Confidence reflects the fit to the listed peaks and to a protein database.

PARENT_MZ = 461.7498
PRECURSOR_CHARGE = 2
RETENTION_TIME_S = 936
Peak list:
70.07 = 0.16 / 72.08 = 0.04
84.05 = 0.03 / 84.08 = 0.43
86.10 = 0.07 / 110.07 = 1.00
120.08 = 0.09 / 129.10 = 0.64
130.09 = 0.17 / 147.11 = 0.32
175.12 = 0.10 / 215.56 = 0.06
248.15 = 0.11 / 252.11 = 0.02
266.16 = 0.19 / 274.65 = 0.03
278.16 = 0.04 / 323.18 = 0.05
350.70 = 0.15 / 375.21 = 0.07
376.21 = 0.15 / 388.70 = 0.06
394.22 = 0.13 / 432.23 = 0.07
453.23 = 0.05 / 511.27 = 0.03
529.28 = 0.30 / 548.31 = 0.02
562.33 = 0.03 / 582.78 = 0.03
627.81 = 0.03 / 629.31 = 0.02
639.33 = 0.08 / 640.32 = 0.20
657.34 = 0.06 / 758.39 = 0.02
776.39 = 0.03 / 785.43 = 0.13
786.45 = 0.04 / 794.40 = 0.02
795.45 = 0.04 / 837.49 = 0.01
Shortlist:
  HKQPGPMK [confident, 99%]
Formula: C40H67N13O10S
Calculated monoisotopic mass: 921.4855 Da
Precursor error: -0.4 ppm
Intensity explained: 83%
Protein: Nuclear receptor corepressor 2 (Ncor2, Q9WU42)
Location: 2043-2050
Species: Mus musculus
Stretches of unproven order: none
Explained peaks:
ion	m/z
y1+	147.11
y2+	278.16
y3+	375.21
y4+	432.23
y5+	529.28
y6+	657.34
y7+	785.43
b2+	266.16
b3+	394.22
b5++	274.65
b6++	323.18
b7+	776.39
b7++	388.70
y1-H2O+	129.10
y1-NH3+	130.09
y6-NH3+	640.32
b2-H2O+	248.15
b3-H2O+	376.21
b7-H2O+	758.39
imm. P	70.07
imm. Q-NH3	84.05
imm. K-NH3	84.08
imm. H	110.07

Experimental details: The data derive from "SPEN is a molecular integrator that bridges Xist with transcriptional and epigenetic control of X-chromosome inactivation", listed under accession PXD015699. Sample source (organism): Mus musculus. Sample conditions: material: nuclear extract; extract: GFP-trap immunoprecipitate. Proteolysis was carried out with trypsin. Instrument: Q Exactive HF-X (fragmentation by HCD).